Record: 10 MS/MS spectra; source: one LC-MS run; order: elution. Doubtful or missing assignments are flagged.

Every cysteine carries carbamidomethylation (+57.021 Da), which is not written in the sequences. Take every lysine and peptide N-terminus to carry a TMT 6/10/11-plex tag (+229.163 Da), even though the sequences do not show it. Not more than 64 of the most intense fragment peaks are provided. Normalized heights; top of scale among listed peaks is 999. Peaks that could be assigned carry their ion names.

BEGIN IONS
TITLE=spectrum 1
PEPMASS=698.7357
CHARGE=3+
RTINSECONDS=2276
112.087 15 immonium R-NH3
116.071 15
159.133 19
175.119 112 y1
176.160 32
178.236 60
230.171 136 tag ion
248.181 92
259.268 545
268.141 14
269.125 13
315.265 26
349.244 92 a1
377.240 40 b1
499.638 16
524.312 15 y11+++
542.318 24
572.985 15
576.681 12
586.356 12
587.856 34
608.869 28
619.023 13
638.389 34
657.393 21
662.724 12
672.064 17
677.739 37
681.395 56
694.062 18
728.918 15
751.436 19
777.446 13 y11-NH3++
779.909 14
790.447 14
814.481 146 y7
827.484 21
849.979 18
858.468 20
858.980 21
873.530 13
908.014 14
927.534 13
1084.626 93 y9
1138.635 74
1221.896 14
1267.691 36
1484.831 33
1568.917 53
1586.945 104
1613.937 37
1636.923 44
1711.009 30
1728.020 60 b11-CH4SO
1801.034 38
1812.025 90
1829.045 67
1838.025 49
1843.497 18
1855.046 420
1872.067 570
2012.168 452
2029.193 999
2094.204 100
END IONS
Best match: FM[Oxidation]KENRPTSIIQR 0.40; else other 0.60

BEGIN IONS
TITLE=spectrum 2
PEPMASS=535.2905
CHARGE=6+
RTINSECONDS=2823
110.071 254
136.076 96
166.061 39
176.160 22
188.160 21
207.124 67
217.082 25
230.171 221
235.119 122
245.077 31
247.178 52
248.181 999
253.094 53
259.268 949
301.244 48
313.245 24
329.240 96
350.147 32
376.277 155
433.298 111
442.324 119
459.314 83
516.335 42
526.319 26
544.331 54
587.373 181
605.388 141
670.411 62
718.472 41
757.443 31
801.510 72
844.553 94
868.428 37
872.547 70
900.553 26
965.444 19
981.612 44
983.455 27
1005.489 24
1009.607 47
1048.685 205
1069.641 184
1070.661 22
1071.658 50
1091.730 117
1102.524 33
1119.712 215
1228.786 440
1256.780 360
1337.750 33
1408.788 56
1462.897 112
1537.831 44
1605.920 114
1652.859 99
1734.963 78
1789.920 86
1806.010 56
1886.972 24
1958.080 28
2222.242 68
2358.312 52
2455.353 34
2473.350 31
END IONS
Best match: unidentified

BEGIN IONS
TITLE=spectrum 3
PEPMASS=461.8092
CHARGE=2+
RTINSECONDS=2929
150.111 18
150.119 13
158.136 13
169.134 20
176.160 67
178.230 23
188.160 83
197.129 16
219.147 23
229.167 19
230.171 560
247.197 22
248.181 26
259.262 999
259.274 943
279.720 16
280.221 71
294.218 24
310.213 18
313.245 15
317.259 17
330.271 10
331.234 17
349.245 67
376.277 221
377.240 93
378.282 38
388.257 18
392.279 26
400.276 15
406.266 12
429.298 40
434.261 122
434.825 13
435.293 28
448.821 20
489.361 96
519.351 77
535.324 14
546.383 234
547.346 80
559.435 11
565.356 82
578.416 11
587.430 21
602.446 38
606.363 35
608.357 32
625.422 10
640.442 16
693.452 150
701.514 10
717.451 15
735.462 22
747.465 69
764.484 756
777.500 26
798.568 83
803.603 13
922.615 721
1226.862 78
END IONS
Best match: no confident match

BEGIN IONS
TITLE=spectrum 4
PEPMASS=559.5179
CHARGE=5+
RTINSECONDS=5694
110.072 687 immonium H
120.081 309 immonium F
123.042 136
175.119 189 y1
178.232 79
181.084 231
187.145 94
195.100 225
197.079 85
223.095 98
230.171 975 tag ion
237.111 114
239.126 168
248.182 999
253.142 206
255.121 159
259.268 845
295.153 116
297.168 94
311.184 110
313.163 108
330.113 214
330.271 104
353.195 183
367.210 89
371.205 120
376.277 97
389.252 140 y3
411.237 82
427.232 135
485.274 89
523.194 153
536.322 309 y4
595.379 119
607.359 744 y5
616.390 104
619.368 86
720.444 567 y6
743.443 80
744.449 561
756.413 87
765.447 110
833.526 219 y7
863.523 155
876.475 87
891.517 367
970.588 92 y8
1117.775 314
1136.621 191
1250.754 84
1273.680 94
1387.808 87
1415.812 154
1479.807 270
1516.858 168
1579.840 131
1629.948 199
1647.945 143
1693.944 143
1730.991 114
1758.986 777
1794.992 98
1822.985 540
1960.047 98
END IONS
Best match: QAMKPDTIHTLEHLLAFTIR 0.90
Precursor error: -8.8 ppm; Backbone bonds with an ion: 7 of 19; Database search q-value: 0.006

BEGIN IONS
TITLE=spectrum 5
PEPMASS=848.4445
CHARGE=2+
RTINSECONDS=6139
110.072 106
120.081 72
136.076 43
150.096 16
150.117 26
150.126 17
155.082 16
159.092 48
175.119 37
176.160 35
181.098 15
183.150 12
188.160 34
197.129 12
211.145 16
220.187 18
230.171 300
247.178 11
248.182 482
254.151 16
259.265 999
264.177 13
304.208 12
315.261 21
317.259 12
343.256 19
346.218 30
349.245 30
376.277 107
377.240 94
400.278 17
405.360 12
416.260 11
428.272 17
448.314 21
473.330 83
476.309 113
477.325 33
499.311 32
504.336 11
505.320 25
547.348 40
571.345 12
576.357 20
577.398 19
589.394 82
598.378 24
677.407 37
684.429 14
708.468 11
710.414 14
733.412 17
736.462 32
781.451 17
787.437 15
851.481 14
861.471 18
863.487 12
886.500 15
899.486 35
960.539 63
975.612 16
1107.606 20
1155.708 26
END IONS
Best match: not identified

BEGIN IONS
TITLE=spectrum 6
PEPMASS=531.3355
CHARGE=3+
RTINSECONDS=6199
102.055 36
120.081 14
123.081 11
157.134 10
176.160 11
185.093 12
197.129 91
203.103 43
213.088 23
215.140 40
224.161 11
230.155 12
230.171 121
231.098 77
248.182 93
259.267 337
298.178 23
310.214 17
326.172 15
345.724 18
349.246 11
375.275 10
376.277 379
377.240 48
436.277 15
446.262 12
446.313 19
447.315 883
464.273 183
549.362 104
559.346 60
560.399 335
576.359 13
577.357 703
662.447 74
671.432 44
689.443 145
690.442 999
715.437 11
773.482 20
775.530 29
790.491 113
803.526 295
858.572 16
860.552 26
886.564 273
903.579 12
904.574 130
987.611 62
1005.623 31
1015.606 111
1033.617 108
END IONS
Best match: no reliable match
Some peaks fit a peptide that may have been co-isolated: FSLLLTEIAK/3 at m/z 531.67, with y1 376.28, y2 447.32, b2 464.27, y3 560.40, b3 577.36, y4 689.44, b4 690.44, y5 790.49, b5 803.53, b6 904.57, b7 1033.62

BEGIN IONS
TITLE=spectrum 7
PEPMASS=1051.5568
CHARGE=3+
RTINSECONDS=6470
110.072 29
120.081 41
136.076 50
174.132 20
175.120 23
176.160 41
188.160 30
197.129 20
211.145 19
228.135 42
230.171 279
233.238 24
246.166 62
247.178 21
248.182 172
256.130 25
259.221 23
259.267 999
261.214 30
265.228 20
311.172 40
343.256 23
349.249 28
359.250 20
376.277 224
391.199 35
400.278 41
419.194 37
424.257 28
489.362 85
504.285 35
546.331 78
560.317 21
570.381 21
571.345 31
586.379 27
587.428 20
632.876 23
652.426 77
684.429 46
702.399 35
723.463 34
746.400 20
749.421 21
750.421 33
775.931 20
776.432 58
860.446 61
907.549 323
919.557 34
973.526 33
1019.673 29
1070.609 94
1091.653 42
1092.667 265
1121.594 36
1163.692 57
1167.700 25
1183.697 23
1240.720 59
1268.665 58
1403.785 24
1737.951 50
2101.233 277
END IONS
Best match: unassigned

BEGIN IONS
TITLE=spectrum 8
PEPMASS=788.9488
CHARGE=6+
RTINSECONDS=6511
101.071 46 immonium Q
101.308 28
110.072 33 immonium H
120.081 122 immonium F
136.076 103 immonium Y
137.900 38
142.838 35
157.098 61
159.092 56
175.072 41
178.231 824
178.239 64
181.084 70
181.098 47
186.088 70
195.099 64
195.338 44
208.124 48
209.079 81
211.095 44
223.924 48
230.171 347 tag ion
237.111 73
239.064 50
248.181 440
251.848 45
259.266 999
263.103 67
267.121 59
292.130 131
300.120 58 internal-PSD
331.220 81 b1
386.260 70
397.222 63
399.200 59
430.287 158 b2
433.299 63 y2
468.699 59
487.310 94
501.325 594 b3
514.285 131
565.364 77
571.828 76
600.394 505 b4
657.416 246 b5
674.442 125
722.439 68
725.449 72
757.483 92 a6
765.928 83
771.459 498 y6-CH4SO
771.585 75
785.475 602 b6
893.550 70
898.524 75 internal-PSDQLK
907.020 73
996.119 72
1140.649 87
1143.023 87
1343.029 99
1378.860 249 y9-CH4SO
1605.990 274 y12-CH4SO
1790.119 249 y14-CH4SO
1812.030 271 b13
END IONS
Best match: TVAVGQPSDQLKEIYQVVFDAQALGVAHIKPGM[Oxidation]TGK 0.60; else other 0.40

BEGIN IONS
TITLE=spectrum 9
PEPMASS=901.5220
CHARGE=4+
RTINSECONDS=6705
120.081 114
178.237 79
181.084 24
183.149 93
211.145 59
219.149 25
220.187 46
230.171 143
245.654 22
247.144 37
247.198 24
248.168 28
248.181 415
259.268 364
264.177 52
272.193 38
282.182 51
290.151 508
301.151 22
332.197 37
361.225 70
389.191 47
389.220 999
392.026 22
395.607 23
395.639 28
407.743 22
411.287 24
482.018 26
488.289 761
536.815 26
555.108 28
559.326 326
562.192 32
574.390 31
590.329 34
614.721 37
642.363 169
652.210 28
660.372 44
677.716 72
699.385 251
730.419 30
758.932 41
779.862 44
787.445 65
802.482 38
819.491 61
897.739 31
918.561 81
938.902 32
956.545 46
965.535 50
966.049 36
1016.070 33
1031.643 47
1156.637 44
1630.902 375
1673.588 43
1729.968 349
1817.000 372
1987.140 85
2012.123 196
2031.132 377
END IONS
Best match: unassigned

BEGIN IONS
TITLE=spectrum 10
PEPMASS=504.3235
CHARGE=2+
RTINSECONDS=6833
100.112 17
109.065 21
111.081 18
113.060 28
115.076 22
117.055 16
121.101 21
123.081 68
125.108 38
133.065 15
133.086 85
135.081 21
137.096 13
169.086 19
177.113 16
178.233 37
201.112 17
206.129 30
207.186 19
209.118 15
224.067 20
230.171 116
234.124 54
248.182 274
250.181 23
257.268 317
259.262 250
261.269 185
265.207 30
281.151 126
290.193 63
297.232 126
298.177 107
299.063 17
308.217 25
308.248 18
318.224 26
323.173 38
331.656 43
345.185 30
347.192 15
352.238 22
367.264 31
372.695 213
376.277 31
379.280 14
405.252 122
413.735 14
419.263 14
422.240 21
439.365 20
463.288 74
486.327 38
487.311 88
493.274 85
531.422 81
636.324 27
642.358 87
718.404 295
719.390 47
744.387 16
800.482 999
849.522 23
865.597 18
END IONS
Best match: no peptide assigned

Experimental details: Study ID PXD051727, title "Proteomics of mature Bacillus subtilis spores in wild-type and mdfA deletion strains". The specimen is from Bacillus subtilis PY79. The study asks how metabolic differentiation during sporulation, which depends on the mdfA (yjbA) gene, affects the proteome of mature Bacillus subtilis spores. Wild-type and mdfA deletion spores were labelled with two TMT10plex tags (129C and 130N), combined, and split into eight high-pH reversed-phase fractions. The sample: strain: PY79; material: mature spores; extract: high pH reversed-phase peptide fraction; fraction: 8. The proteins were cleaved with trypsin. Note that the instrument was Orbitrap Fusion.